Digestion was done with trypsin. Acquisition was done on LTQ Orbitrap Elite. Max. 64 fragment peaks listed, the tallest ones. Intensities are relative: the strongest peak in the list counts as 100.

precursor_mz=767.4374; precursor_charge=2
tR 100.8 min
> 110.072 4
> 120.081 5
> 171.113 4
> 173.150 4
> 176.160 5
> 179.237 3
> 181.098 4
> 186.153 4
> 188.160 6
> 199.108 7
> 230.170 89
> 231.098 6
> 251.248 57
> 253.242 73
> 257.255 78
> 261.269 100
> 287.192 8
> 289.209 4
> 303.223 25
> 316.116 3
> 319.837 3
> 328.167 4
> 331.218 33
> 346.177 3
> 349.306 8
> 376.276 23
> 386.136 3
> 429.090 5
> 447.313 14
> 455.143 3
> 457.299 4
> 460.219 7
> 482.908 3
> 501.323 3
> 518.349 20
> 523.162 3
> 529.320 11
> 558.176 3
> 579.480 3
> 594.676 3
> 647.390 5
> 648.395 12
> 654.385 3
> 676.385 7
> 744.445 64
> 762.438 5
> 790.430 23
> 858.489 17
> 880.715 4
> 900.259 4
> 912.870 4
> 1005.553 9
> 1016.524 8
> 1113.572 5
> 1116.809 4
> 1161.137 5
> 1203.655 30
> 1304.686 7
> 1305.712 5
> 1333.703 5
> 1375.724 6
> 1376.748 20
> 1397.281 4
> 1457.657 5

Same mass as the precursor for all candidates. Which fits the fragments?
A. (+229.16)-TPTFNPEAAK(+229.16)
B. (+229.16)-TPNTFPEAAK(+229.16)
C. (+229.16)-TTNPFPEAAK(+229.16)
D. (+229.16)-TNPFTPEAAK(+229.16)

(+229.16)-TPTFNPEAAK(+229.16), candidate A. For the b and y ions, the match counts are 13 for A, 9 for B, 9 for C and 9 for D.

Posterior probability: 99%
Assignments:
mz,ion
230.170,cleaved tag
744.445,y5
331.218,b1
1203.655,y9
303.223,a1
790.430,b5
376.276,y1
518.349,y3
858.489,y6
447.313,y2
648.395,a4
529.320,b3
1005.553,y7
1016.524,b7
676.385,b4
460.219,internal-PTFN
647.390,y4
762.438,a5
120.081,F immonium
328.167,internal-PTF-H2O
346.177,internal-PTF
501.323,a3